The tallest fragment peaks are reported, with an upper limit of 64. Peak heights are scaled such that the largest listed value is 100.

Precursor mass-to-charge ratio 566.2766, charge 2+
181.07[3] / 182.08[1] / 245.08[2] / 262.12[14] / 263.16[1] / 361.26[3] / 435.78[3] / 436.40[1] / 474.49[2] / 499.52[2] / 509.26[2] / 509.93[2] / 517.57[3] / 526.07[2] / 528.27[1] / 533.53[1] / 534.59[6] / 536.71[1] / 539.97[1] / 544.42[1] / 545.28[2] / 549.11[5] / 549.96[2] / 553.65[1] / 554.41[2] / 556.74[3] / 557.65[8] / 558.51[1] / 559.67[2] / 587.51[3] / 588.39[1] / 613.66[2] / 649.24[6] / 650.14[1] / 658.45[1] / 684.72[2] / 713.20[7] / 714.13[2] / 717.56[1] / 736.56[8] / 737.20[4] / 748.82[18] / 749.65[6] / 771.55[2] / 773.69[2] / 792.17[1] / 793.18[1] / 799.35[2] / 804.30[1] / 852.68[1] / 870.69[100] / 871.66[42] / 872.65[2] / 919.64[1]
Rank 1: NM[Oxidation]PGELLGER
Confidence in the match: 0.99
Close rivals: none in contention
PTMs: oxidation on M2 | Elemental formula: C46H78N14O17S | Share of listed intensity explained: 59% | Bond coverage: 4 of 9 | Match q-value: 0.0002 | Stretches of unproven order: N1-M2, P3-E5, G8-R10
Fragment ions:
181.07[3] (unassigned) / 182.08[1] (unassigned) / 245.08[2] (unassigned) / 262.12[14] (b2) / 263.16[1] (unassigned) / 361.26[3] (y3) / 435.78[3] (y8²⁺) / 436.40[1] (unassigned) / 474.49[2] (y4) / 499.52[2] (unassigned) / 509.26[2] (unassigned) / 509.93[2] (unassigned) / 517.57[3] (unassigned) / 526.07[2] (unassigned) / 528.27[1] (unassigned) / 533.53[1] (unassigned) / 534.59[6] (unassigned) / 536.71[1] (unassigned) / 539.97[1] (unassigned) / 544.42[1] (unassigned) / 545.28[2] (unassigned) / 549.11[5] (unassigned) / 549.96[2] (unassigned) / 553.65[1] (unassigned) / 554.41[2] (unassigned) / 556.74[3] (unassigned) / 557.65[8] (p-H2O²⁺) / 558.51[1] (unassigned) / 559.67[2] (unassigned) / 587.51[3] (y5) / 588.39[1] (y5 isotope) / 613.66[2] (unassigned) / 649.24[6] (unassigned) / 650.14[1] (unassigned) / 658.45[1] (unassigned) / 684.72[2] (unassigned) / 713.20[7] (unassigned) / 714.13[2] (unassigned) / 717.56[1] (unassigned) / 736.56[8] (unassigned) / 737.20[4] (unassigned) / 748.82[18] (unassigned) / 749.65[6] (unassigned) / 771.55[2] (unassigned) / 773.69[2] (unassigned) / 792.17[1] (unassigned) / 793.18[1] (unassigned) / 799.35[2] (unassigned) / 804.30[1] (unassigned) / 852.68[1] (unassigned) / 870.69[100] (y8) / 871.66[42] (y8 isotope) / 872.65[2] (unassigned) / 919.64[1] (unassigned)

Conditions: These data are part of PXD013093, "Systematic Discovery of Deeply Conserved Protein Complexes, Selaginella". Sample source (organism): Selaginella moellendorffii. Sample conditions: run type: fraction series; material: green tissue; extract: native protein extract, size exclusion chromatography; fraction: SEC fraction 23. The proteins were cleaved with trypsin. Data were collected on Orbitrap Fusion Lumos. MS2 resolution: low (0.5 m/z tolerance).